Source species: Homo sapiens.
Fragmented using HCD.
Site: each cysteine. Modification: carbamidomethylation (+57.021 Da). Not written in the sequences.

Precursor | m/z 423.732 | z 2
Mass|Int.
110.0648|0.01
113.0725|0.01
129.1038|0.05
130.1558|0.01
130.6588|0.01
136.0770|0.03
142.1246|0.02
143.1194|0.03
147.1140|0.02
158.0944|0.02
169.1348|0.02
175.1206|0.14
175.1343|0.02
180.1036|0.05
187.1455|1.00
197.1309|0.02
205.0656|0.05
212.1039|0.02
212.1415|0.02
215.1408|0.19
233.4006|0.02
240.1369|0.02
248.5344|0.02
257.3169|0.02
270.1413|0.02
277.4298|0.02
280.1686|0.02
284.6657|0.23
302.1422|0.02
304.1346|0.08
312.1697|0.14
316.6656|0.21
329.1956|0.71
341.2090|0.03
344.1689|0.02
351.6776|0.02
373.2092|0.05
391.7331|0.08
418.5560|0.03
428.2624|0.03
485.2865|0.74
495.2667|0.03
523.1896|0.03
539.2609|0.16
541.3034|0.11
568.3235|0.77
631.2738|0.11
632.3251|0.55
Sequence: TLM[+15.9949]GVPGR
Confidence: 0.99
Formula: C35H63N11O11S; Calculated mass: 845.4429 Da; Matched intensity: 84%; Cleavages seen: 6 of 7; Protein match: Eukaryotic translation initiation factor 3 subunit F (EIF3F, O00303); Residues: 219-226; Observed mass: 845.449 Da; Order not fixed by the main ion series: P6-G7
Peak identities: 158.0944 [y1-NH3], 175.1206 [y1], 187.1455 [a2], 197.1309 [b2-H2O], 205.0656 [int(M[+15.9949]G)], 215.1408 [b2], 284.6657 [y6-CH4SO(2+)], 304.1346 [int(M[+15.9949]GV)], 312.1697 [y3-NH3], 316.6656 [y6(2+)], 329.1956 [y3], 341.2090 [y7-CH4SO(2+)], 344.1689 [b3-H2O], 373.2092 [y7(2+)], 391.7331 [prec-CH4SO(2+)], 428.2624 [y4], 485.2865 [y5], 568.3235 [y6-CH4SO], 632.3251 [y6]